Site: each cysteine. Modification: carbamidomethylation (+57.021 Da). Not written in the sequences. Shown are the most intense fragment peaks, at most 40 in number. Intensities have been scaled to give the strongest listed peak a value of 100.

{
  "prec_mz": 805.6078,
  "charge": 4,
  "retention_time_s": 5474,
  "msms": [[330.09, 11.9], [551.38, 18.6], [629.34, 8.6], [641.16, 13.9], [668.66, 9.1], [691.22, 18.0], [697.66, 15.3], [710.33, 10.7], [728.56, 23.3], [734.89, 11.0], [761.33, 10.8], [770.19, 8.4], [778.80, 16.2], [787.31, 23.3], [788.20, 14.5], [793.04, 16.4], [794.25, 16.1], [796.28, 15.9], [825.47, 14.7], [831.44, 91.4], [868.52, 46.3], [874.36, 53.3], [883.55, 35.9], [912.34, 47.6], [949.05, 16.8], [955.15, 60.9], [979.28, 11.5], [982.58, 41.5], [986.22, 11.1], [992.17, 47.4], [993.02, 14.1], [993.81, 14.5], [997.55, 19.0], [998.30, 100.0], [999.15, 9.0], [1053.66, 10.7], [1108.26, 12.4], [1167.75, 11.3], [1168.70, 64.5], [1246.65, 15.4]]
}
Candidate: NLEELEPNNYLDHVNDDEETNHTEAEK(+8) (0.85)
PTMs: a heavy SILAC label on K27
Calculated mass: 3218.4003 Da
Mass error: +0.5 ppm
Intensity explained: 45%
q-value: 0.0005
Source protein: Lysostaphin resistance protein A (lyrA, A0A0H3KA40)
Residues: 263-289
Neutral mass: 3218.402 Da
Marked peaks:
- y25 3+, 998.30
- y21 3+, 831.44
- y24 3+ or b16 2+, 955.15
- y22 3+, 874.36
- y23 3+, 912.34
- b6, 728.56
- y21 2+, 1246.65
- b7, 825.47
- y19 3+ or y13-H2O 2+, 761.33
- b9, 1053.66
- b6-H2O, 710.33
- y17 3+, 668.66
- y13 2+, 770.19

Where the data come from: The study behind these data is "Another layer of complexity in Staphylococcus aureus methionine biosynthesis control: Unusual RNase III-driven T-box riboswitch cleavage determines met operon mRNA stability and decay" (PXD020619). The sample was sourced from Staphylococcus aureus subsp. aureus str. Newman. Digestion protease: trypsin. Acquired with CID fragmentation. Expect fragment mass errors of up to 0.5 m/z.